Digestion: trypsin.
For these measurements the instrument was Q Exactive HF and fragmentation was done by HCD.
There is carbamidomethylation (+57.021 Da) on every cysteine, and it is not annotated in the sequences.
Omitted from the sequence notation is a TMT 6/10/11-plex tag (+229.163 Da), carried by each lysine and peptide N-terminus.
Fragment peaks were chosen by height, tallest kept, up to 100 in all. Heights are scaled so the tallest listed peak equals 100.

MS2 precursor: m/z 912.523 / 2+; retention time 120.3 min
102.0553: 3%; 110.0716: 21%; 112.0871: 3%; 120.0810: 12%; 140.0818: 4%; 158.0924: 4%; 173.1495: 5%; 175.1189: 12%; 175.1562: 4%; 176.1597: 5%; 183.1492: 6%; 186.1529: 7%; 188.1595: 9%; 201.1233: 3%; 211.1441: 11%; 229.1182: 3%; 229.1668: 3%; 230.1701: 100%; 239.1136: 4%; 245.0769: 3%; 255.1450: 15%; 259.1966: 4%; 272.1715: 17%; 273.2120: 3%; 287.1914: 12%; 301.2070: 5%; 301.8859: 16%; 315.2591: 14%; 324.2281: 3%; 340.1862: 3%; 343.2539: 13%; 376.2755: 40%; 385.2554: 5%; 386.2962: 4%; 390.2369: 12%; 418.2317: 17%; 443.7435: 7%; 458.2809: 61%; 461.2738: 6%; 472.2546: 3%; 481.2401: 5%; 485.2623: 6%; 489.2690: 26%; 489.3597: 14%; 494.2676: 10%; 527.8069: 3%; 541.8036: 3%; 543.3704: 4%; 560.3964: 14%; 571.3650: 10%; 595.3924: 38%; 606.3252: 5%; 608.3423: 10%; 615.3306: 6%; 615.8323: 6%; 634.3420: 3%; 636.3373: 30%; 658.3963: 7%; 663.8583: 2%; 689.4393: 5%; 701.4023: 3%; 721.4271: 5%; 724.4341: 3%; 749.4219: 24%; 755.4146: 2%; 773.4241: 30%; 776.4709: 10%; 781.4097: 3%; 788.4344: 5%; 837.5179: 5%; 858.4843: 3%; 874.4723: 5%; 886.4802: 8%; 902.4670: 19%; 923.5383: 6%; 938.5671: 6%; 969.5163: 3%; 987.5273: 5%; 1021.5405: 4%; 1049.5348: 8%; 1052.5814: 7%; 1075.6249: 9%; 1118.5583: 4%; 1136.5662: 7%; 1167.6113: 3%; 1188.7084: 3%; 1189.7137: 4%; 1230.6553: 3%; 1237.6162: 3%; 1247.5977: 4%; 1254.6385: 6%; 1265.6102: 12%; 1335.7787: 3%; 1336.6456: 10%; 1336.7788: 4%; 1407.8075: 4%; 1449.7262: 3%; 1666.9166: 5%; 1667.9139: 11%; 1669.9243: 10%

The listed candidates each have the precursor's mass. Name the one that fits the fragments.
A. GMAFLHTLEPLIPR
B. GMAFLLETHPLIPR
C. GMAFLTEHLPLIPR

A = GMAFLHTLEPLIPR. Matched b and y ions stand at 20 for A, 14 for B and 14 for C.

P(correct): 99%
Peak assignments:
* 102.0553 = immonium E
* 110.0716 = immonium H
* 112.0871 = immonium R-NH3
* 120.0810 = immonium F
* 158.0924 = y(1)-NH3
* 175.1189 = y(1)
* 230.1701 = intact tag
* 255.1450 = y(2)-NH3
* 259.1966 = a(1)
* 272.1715 = y(2)
* 287.1914 = b(1)
* 324.2281 = int(PLI)
* 340.1862 = int(LEP)
* 385.2554 = y(3)
* 390.2369 = a(2)
* 418.2317 = b(2)
* 461.2738 = a(3)
* 481.2401 = int(HTLE)
* 485.2623 = b(7)-H2O++
* 489.2690 = b(3)
* 494.2676 = b(7)++
* 541.8036 = b(8)-H2O++
* 595.3924 = y(5)
* 606.3252 = b(9)-H2O++
* 608.3423 = a(4)
* 615.3306 = b(9)++
* 615.8323 = b(9)++ isotope
* 636.3373 = b(4)
* 663.8583 = b(10)++
* 721.4271 = a(5)
* 724.4341 = y(6)
* 749.4219 = b(5)
* 837.5179 = y(7)
* 858.4843 = a(6)
* 886.4802 = b(6)
* 938.5671 = y(8)
* 969.5163 = b(7)-H2O
* 987.5273 = b(7)
* 1075.6249 = y(9)
* 1188.7084 = y(10)
* 1189.7137 = y(10) isotope
* 1335.7787 = y(11)
* 1336.7788 = y(11) isotope